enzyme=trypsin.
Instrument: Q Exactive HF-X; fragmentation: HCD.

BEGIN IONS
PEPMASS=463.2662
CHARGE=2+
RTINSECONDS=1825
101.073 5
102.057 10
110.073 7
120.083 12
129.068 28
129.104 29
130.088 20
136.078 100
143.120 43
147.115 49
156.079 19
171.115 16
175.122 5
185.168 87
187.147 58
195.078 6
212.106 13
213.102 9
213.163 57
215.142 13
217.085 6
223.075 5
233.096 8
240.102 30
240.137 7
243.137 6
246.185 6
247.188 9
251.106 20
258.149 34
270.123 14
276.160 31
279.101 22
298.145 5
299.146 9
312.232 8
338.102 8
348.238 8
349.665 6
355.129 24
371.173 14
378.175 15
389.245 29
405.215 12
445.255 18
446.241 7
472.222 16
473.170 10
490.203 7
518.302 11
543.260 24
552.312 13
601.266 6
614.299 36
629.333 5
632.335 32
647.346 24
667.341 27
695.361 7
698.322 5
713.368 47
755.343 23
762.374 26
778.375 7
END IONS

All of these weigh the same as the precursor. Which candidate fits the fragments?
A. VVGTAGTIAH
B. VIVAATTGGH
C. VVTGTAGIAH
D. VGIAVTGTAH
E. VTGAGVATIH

Select B (VIVAATTGGH).

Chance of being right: 99%
Annotation:
mz,ion
185.168,a2
213.163,b2
713.368,y8
614.299,y7
543.260,y6
156.079,y1
472.222,y5
371.173,y4
270.123,y3
213.102,y2
312.232,b3
110.073,imm H
695.361,y8-H2O